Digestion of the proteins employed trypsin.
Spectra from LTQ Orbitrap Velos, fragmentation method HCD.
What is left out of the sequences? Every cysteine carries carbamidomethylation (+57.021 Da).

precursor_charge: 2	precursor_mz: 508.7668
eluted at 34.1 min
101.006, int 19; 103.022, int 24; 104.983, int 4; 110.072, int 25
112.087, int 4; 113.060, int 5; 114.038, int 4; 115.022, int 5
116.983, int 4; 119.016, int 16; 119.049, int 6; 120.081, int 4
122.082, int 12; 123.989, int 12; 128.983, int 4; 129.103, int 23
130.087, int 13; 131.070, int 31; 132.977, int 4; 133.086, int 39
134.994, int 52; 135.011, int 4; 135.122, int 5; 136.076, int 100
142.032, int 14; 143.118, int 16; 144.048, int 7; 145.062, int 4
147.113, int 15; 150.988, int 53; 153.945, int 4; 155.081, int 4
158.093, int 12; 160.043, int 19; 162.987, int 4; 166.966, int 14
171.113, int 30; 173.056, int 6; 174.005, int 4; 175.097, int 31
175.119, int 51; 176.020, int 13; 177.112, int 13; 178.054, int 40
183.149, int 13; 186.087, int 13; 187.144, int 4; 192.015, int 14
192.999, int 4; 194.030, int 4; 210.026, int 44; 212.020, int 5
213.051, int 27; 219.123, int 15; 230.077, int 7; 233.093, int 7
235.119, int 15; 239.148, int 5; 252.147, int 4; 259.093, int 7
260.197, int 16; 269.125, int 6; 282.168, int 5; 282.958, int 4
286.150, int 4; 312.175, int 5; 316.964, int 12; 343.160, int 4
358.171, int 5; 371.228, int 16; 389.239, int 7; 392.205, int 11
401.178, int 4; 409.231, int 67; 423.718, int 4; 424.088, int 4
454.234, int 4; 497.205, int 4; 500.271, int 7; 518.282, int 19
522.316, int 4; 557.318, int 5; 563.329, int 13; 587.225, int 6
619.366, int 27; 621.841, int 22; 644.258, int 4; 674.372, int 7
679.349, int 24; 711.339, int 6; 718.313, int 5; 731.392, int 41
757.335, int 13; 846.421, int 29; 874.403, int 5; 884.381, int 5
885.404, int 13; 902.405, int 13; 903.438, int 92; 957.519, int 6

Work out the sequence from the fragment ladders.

The precursor is at m/z 508.7668, its charge is 2+, and its neutral mass is 1015.519 Da.

y ions read from the C-terminal end; the starting point is water plus a proton (19.018):
y1 147.113: +128.095 = K
y2 260.197: +113.084 = L/I
y3 389.239: +129.042 = E
y4 518.282: +129.043 = E
y ion 674.372: +156.090 = perhaps R, or G + V (order unknown)
y ion 731.392: +57.020 = G
y ion 846.421: +115.029 = a mass that would fit D
y ion 903.438: +57.017 = G
Delta mass, final y ion to intact peptide (MH+): 113.09 = L/I

Reading from the N-terminal end, the b series starts at a proton (1.007):
b2 171.113: +170.106 = perhaps A + V, or G + L/I (order unknown)
b4 343.160: +172.047 = perhaps D + G (order unknown)
b ion 757.335: +414.175 = a gap, not read here
From the final b ion to the whole peptide (MH+ minus water): 241.18 = perhaps K + L/I (order unknown)

From these steps alone: LG{115.029}G{156.090}EELK. Read L as L or I.

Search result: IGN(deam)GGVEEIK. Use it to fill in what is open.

Gap 115.029 -> N(deam) (115.027)
Gap 156.090 -> GV (156.090)
Whole peptide: calculated 1015.519 Da, measured 1015.519.

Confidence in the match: firm, 99%
Fragment ions: 129.103 = y1-H2O | 130.087 = y1-NH3 | 143.118 = a2 | 147.113 = y1 | 171.113 = b2 | 230.077 = int(GN(deam)G) | 260.197 = y2 | 343.160 = b4 | 371.228 = y3-H2O | 389.239 = y3 | 423.718 = y8(2+) | 500.271 = y4-H2O | 518.282 = y4 | 674.372 = y6 | 731.392 = y7 | 757.335 = b8 | 846.421 = y8 | 903.438 = y9